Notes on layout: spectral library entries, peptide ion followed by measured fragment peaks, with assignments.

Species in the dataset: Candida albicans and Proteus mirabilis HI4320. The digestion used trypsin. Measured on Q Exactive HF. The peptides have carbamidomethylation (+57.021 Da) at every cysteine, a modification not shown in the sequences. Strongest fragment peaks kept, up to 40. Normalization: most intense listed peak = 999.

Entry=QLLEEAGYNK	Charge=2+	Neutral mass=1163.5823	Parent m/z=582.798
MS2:
picco 120.081 int. 114
picco 129.066 int. 124
picco 129.103 int. 999 <y1-H2O>
picco 130.087 int. 152 <y1-NH3>
picco 136.076 int. 433 <Imm-Y>
picco 147.113 int. 145 <y1>
picco 158.093 int. 152
picco 175.119 int. 728
picco 196.145 int. 253
picco 197.129 int. 354
picco 214.155 int. 318 <a2>
picco 215.139 int. 171
picco 224.139 int. 159 <b2-H2O>
picco 226.119 int. 170
picco 243.134 int. 177
picco 244.131 int. 120 <y2-NH3>
picco 261.157 int. 250 <y2>
picco 267.116 int. 161
picco 304.162 int. 421
picco 415.193 int. 182
picco 433.205 int. 170
picco 481.241 int. 139 <y4>
picco 544.237 int. 348
picco 546.289 int. 301
picco 550.299 int. 181
picco 552.279 int. 173 <y5>
picco 561.261 int. 226
picco 644.301 int. 128
picco 672.296 int. 510
picco 675.329 int. 237
picco 681.319 int. 106 <y6>
picco 698.309 int. 108
picco 715.338 int. 575
picco 743.333 int. 672
picco 746.367 int. 453
picco 794.369 int. 160
picco 846.374 int. 221
picco 857.399 int. 178
picco 874.415 int. 295
picco 923.415 int. 384
Est. probability: 0.99

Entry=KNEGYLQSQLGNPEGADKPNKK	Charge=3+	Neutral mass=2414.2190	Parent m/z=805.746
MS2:
picco 129.102 int. 925 <y1-H2O>
picco 136.076 int. 226 <Imm-Y>
picco 147.112 int. 209 <y1>
picco 199.108 int. 334 <int PE-CO>
picco 212.103 int. 240 <int NP>
picco 216.098 int. 380 <int QS>
picco 226.118 int. 236 <b2-NH3>
picco 227.102 int. 338 <int PE>
picco 242.149 int. 249 <int LQ>
picco 243.144 int. 226 <b2>
picco 244.092 int. 177 <int NE>
picco 277.154 int. 142 <int YL>
picco 284.125 int. 175 <int PEG>
picco 294.147 int. 159
picco 301.114 int. 166 <int NEG>
picco 340.197 int. 354 <int KPN>
picco 355.159 int. 149 <b3-NH3>
picco 468.295 int. 185 <y4-H2O>
picco 470.188 int. 393 <int PEGAD>
picco 486.303 int. 999 <y4>
picco 495.250 int. 151
picco 542.292 int. 214 <y10^2+>
picco 592.271 int. 452 <b5>
picco 598.282 int. 356 <int PEGADK>
picco 614.398 int. 606 <y5>
picco 705.354 int. 423 <b6>
picco 729.419 int. 155 <y6>
picco 741.423 int. 245
picco 742.442 int. 559
picco 816.393 int. 138 <b7-NH3>
picco 833.414 int. 297 <b7>
picco 857.484 int. 580 <y8>
picco 920.447 int. 174 <b8>
picco 937.469 int. 256
picco 986.524 int. 199 <y9>
picco 1048.508 int. 278 <b9>
picco 1083.578 int. 718 <y10>
picco 1237.620 int. 141 <y12-NH3>
picco 1254.641 int. 202 <y12>
picco 1332.655 int. 163 <b12>
Est. probability: 0.99